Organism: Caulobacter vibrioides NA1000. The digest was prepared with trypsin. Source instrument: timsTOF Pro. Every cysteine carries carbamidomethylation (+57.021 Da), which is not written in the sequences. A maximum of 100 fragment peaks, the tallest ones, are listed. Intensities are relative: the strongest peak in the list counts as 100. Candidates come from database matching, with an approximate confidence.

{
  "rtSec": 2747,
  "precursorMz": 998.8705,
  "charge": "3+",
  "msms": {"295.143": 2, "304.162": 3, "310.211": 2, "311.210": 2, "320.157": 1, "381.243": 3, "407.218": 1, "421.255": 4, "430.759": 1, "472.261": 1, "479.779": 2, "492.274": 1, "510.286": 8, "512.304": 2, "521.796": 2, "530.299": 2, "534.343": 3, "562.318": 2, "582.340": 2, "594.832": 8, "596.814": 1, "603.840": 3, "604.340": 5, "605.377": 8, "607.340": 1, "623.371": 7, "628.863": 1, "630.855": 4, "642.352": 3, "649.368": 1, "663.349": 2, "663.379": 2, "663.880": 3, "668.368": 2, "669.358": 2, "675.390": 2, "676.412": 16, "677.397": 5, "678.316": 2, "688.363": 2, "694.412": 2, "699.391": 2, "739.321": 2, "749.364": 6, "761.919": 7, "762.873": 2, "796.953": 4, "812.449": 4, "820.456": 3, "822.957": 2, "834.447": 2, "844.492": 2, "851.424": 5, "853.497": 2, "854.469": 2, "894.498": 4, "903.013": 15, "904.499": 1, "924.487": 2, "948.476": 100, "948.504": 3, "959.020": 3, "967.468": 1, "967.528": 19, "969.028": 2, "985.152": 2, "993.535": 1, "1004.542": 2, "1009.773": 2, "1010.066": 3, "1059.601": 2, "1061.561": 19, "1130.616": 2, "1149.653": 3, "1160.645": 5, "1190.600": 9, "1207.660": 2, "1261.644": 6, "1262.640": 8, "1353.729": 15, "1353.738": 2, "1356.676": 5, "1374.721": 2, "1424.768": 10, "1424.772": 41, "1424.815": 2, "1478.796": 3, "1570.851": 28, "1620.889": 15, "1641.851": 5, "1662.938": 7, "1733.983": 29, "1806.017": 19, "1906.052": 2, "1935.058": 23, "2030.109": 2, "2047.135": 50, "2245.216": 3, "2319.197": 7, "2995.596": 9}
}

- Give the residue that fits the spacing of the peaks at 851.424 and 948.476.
  They sit 97.052 apart, and that matches proline (P) (residue mass 97.053).

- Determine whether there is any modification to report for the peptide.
  Negative.

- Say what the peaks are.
  y2: 304.162
y7: 851.424
y8: 948.476
y9: 1061.561
y10: 1190.600
y11: 1261.644
y12: 1374.721
y14: 1570.851
y22: 2319.197
b4: 421.255
b5: 534.343
b6: 605.377
b7: 676.412
b9: 844.492
b11++: 479.779
b12: 1059.601
b12++: 530.299
b13++: 603.840
b14: 1353.729
b15: 1424.768
b17: 1620.889
b18: 1733.983
b19++: 903.013
b20++: 967.528
b21: 2047.135
b23: 2245.216
y15-H2O++: 812.449
b13-H2O++: 594.832
b14-H2O++: 668.368
int. FF: 295.143
int. PVL: 310.211
int. PVLAEI: 623.371
y11 iso1: 1262.640

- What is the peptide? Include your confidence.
  * VLHALAAPAGGTFFAPVLAEIPTADFLER	99%

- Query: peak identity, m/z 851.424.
  Peak at m/z 851.424, assigned y7: the last 7 residues (TADFLER), charge 1+.

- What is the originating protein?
  Bifunctional protein PutA (putA, A0A0H3C5Q1), residues 887 to 915.

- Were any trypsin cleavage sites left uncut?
  No site was missed.

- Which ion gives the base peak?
  m/z 948.476 is due to y8, that is, the last 8 residues (PTADFLER), charge 1+.